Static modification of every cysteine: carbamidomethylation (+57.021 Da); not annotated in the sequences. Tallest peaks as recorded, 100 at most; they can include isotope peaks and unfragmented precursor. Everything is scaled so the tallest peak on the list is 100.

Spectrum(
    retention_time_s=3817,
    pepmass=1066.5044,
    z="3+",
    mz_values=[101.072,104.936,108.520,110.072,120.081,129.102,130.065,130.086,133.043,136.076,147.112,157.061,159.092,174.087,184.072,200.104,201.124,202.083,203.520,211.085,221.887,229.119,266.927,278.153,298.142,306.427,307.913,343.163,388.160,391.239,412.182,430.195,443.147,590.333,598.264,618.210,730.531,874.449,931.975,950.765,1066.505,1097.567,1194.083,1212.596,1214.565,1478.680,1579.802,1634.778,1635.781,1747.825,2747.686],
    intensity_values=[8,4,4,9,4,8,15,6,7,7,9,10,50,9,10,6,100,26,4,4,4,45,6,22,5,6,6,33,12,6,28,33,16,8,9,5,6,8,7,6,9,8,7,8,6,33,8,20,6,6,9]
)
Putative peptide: DINSWCSTTGNTLIGVHEDSGVYTAQIMK, 90%
Molecular formula: C136H213N37O48S2
Theoretical neutral mass: 3196.4805 Da
Mass error: +3.4 ppm
Backbone bonds with an ion: 12 of 28
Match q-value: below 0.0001
Order not fixed by the main ion series: D1-I2, W5-L13, G15-V16, H17-E18, S20-T24, A25-Q26
Annotation:
201.124 a(2)
159.092 imm. W
229.119 b(2)
1478.680 y(13)
343.163 b(3)
430.195 b(4)
412.182 b(4)-18
202.083 internal NS
278.153 y(2)
1634.778 y(15)
388.160 internal NSW
184.072 internal NS-18
174.087 internal NS-28
1066.505 p^3
147.112 y(1)
110.072 imm. H
598.264 b(5)-18
101.072 imm. Q
590.333 y(5)
129.102 y(1)-18
1097.567 y(10)
1212.596 y(11)
874.449 y(16)^2
133.043 imm. C(cam)
136.076 imm. Y
200.104 internal AQ
391.239 y(3)
130.086 y(1)-17
1635.781 y(15) M+1

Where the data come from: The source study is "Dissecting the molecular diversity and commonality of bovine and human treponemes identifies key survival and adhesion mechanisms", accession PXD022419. The sample: material: cell pellet. Digested with trypsin. The data come from Q Exactive.